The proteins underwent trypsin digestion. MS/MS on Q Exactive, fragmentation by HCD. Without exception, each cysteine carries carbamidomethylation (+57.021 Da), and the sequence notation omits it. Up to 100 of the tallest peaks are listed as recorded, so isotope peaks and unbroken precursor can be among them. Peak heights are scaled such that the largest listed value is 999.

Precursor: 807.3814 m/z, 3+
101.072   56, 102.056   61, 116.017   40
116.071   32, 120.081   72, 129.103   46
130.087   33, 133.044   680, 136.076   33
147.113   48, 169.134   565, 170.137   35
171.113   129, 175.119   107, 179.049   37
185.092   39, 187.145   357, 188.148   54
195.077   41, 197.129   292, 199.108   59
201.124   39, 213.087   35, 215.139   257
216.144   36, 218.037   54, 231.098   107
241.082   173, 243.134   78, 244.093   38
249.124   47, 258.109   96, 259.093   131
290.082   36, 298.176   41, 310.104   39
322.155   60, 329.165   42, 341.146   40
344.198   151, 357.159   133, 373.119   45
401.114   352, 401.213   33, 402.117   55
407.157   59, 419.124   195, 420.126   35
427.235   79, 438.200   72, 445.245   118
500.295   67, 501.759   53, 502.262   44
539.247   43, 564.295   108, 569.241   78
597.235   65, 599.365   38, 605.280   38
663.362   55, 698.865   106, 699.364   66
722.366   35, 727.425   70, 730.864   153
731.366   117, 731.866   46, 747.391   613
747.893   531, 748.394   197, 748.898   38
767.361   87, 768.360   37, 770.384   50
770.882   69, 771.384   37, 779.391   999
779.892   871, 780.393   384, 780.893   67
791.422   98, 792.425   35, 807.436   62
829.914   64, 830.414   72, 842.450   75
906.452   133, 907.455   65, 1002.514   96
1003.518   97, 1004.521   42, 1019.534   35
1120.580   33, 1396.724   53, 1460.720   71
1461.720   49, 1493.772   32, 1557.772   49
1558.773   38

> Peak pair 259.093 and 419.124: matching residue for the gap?
The interval measures 160.031 and matches cysteine (C) with carbamidomethylation, residue mass 160.031.

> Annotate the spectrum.
101.072 (immonium Q) | 102.056 (a1) | 120.081 (immonium F) | 133.044 (immonium C(cam)) | 175.119 (y1) | 231.098 (a2) | 241.082 (b2-H2O) | 244.093 (internal-GGE) | 259.093 (b2) | 322.155 (y2) | 341.146 (internal-PGGE) | 344.198 (internal-PVF) | 357.159 (internal-CPV) | 401.114 (b3-H2O) | 402.117 (b3-H2O isotope) | 419.124 (b3) | 420.126 (b3 isotope) | 438.200 (internal-PPGGE) | 445.245 (internal-PVFT) | 500.295 (y3-CH4SO) | 501.759 (y7-NH3++) | 502.262 (y7-NH3++ isotope) | 539.247 (internal-PPGGET) | 564.295 (y3) | 597.235 (b5-H2O) | 599.365 (y4-CH4SO) | 663.362 (y4) | 698.865 (y12-CH4SO++) | 699.364 (y12-CH4SO++ isotope) | 727.425 (y5-CH4SO) | 730.864 (y12++) | 731.366 (y12++ isotope) | 731.866 (y12++ 2nd isotope) | 747.391 (y13-CH4SO++) | 747.893 (y13-CH4SO++ isotope) | 748.394 (y13-CH4SO++ 2nd isotope) | 748.898 (y13-CH4SO++ 3rd isotope) | 770.384 (y13-H2O++) | 770.882 (y13-NH3++) | 771.384 (y13-NH3++ isotope) | 779.391 (y13++) | 779.892 (y13++ isotope) | 780.393 (y13++ 2nd isotope) | 780.893 (y13++ 3rd isotope) | 791.422 (y5) | 792.425 (y5 isotope) | 829.914 (y14++) | 830.414 (y14++ isotope) | 842.450 (y6-CH4SO) | 906.452 (y6) | 907.455 (y6 isotope) | 1002.514 (y7-NH3) | 1003.518 (y7-NH3 isotope) | 1004.521 (y7-NH3 2nd isotope) | 1019.534 (y7) | 1120.580 (y8) | 1396.724 (y12-CH4SO) | 1460.720 (y12) | 1461.720 (y12 isotope) | 1493.772 (y13-CH4SO) | 1557.772 (y13) | 1558.773 (y13 isotope)

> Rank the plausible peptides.
EECPVFTPPGGETLDQVK(+114.04)M(+15.99)R
Match confidence: confident

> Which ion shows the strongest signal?
That peak, m/z 779.391, is y13++: the last 13 residues (PPGGETLDQVKMR), charge 2+.